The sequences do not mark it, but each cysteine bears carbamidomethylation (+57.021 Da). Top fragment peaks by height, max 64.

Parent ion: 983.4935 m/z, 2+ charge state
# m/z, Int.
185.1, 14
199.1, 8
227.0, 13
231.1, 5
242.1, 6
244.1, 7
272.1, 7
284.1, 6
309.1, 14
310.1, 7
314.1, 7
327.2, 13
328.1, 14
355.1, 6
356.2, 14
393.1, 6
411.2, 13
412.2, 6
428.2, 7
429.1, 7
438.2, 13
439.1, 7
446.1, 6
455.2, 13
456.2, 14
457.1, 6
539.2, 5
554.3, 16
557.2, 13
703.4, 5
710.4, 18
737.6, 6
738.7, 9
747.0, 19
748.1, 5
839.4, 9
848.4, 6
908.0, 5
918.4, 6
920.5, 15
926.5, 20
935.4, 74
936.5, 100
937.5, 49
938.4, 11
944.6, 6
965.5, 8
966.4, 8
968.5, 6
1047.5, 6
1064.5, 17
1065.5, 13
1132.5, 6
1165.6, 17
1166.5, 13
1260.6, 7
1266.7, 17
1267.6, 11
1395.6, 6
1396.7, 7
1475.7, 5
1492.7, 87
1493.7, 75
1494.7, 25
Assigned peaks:
185.1: y1
242.1: y2
356.2: y3
455.2: y4
554.3: y5
710.4: y7
839.4: y8
936.5: y9
1064.5: y10
1165.6: y11
1266.7: y12
1492.7: y14
747.0: y14^2+
244.1: b3
438.2: y4-NH3
918.4: y9-H2O
1047.5: y10-NH3
1475.7: y14-NH3
227.0: b3-NH3
327.2: b4-H2O
328.1: b4-NH3
456.2: b5-H2O
446.1: a5
937.5: y9 iso1
1065.5: y10 iso1
1166.5: y11 iso1
1267.6: y12 iso1
1493.7: y14 iso1
Top candidate: AATTEPETTQPEGVVVNGR[+10.0083] (99%)
Modifications: a heavy SILAC label on R19 | Formula: C75[13C]6H134N20[15N]4O32 | Calculated monoisotopic mass: 1964.9679 Da | Precursor error: +2.3 ppm | Intensity explained: 62% | Cleavages seen: 13 of 18 | Protein: Beta-adducin (ADD2, P35612) | Location: 634-652 | Protein's organism: Homo sapiens | Order taken from the database: A1-T3, T4-E5, P6-E7, G13-V14

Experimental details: The sample was obtained from Homo sapiens. The measurements were made on Orbitrap Fusion. Low-resolution MS/MS; allow 0.5 m/z on fragment masses.